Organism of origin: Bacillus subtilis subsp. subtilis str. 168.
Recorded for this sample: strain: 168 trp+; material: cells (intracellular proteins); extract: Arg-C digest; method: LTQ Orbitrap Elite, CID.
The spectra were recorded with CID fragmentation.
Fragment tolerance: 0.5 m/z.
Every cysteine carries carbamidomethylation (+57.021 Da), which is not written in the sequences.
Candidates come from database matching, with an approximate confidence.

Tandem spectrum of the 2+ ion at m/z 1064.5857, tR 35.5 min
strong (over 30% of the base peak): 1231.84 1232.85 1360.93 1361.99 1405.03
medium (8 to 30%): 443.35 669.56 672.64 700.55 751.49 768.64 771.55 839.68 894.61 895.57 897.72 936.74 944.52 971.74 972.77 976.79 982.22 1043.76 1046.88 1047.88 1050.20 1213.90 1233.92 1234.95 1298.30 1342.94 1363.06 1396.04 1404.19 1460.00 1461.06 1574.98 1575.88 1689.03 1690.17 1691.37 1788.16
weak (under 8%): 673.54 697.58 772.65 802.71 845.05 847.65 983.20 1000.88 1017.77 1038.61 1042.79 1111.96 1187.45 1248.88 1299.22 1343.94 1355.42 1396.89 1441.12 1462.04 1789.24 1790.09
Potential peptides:
* GAIVVNDVEPYTVVAGTPAKK (0.99)
Chemical formula: C96H158N24O30 | Calculated monoisotopic mass: 2127.1576 Da | Intensity explained: 62% | Bond coverage: 11 of 20 | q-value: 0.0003 | Source protein: 2,3,4,5-tetrahydropyridine-2,6-dicarboxylate N-acetyltransferase (dapH, O34981) | Protein positions: 195-215 | Precursor neutral mass: 2127.157 Da | Peptide ends: one end was not made by the enzyme | Order not fixed by the main ion series: G1-A2, I3-V4, P10-Y11, T12-V13, A15-T17, P18-K21
Assigned peaks: y4 at 443.35 | y7 at 672.64 | y8 at 771.55 | y10 at 971.74 | y12 at 1231.84 | y13 at 1360.93 | y14 at 1460.00 | y15 at 1574.98 | y16 at 1689.03 | y16^2+ at 845.05 | y17 at 1788.16 | y17^2+ at 894.61 | y19^2+ at 1000.88 | b7 at 669.56 | b8 at 768.64 | b9 at 897.72 | y12-H2O at 1213.90 | y13-H2O at 1342.94 | b8-NH3 at 751.49 | b10-H2O at 976.79 | y7 13C at 673.54 | y8 13C at 772.65 | y10 13C at 972.77 | y12 13C at 1232.85 | y13 13C at 1361.99 | y14 13C at 1461.06 | y15 13C at 1575.88 | y16 13C at 1690.17 | y17 13C at 1789.24